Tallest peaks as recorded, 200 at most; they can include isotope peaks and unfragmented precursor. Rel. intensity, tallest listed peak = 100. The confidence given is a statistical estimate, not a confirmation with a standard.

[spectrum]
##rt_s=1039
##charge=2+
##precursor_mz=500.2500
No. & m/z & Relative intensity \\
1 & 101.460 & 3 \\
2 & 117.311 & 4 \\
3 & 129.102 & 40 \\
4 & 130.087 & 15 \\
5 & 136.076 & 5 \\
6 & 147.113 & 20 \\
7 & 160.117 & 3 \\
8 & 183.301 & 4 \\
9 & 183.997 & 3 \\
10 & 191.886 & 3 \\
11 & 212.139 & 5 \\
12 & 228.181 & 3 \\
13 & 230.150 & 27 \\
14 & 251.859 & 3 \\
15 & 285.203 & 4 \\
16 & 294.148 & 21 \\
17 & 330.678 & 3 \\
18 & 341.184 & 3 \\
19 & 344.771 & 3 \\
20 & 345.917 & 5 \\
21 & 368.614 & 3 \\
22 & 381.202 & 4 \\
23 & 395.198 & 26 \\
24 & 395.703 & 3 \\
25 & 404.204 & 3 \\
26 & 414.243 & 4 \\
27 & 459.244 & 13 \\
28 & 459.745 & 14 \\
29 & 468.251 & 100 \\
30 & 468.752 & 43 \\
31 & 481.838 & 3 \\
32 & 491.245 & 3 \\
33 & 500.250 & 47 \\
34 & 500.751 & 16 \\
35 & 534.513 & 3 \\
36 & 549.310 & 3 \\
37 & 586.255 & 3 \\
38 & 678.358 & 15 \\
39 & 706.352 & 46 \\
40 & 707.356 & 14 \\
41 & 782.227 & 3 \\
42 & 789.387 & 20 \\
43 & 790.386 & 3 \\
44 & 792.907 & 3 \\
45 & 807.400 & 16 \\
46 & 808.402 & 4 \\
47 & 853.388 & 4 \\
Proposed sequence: RKEYEM[+15.9949]K
Reliability: good
PTMs: oxidation on M6
Molecular formula: C42H70N12O14S
Calculated mass: 998.4855 Da
Precursor error: -0.1 ppm
Share of listed intensity explained: 75%
Bond coverage: 4 of 6
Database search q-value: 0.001
Precursor neutral mass: 998.485 Da
Peak assignments: 129.102 y1-H2O, 130.087 y1-NH3, 136.076 Imm-Y, 147.113 y1, 230.150 y2-CH4SO, 285.203 b2, 294.148 y2, 414.243 b3, 468.251 p-CH4SO 2+, 468.752 p-CH4SO 2+ isotope, 491.245 p-H2O 2+, 500.250 p 2+, 500.751 p 2+ isotope, 586.255 y4, 678.358 a5, 706.352 b5, 707.356 b5 isotope, 789.387 b6-CH4SO, 790.386 b6-CH4SO isotope, 853.388 b6

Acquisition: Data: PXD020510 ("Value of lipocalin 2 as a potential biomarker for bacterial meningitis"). Organism(s): Homo sapiens. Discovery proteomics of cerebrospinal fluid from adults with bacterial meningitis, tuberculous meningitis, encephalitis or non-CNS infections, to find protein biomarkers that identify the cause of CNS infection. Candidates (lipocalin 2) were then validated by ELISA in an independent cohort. Sample conditions: material: cerebrospinal fluid. The enzyme used for digestion was trypsin. Measured on Q Exactive HF.